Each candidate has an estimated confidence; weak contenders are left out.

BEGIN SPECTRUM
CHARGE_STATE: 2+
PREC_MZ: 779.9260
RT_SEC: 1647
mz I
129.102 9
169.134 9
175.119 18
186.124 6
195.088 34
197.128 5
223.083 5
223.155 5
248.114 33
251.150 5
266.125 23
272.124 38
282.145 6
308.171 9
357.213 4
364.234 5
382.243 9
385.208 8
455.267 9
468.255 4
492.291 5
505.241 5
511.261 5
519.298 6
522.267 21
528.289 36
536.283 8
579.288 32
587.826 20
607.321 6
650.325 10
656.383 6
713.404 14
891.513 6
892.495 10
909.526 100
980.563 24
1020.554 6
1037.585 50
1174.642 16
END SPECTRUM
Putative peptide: [Carbamyl]-DLIHGAPVGKPAANR
Confidence: confident
Modifications: carbamylation on the N-terminus
Monoisotopic mass: 1557.8376 Da
Mass error: -0.1 ppm
Taxon: Homo sapiens
Order not fixed by the main ion series: D1-L2, P7-V8, P11-N14
What each peak is:
mz,ion
169.134,internal PV-CO
175.119,y(1)
186.124,internal GK
195.088,internal HG
197.128,internal PV
223.155,internal IH-CO
251.150,internal IH
266.125,internal HGA
272.124,b(2)
308.171,internal IHG
364.234,internal LIH
382.243,internal PVGK
385.208,b(3)
455.267,y(9)^2
511.261,y(5)-NH3
519.298,y(11)^2
522.267,b(4)
528.289,y(5)
579.288,b(5)
587.826,y(12)^2
650.325,b(6)
656.383,y(6)
713.404,y(7)
892.495,y(9)-NH3
909.526,y(9)
980.563,y(10)
1020.554,y(11)-NH3
1037.585,y(11)
1174.642,y(12)

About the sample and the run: The biological material was derived from Homo sapiens. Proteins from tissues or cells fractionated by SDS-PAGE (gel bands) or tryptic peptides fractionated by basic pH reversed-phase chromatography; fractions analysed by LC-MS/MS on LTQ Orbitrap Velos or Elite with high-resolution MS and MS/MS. Experimental condition: clinical group: histologically normal; time: fetal; material: testis; extract: basic reversed-phase peptide fractionation; method: basic reversed-phase fractionation, LTQ Orbitrap Elite; fraction: 13. Proteins were proteolysed with trypsin. Fragmentation by HCD.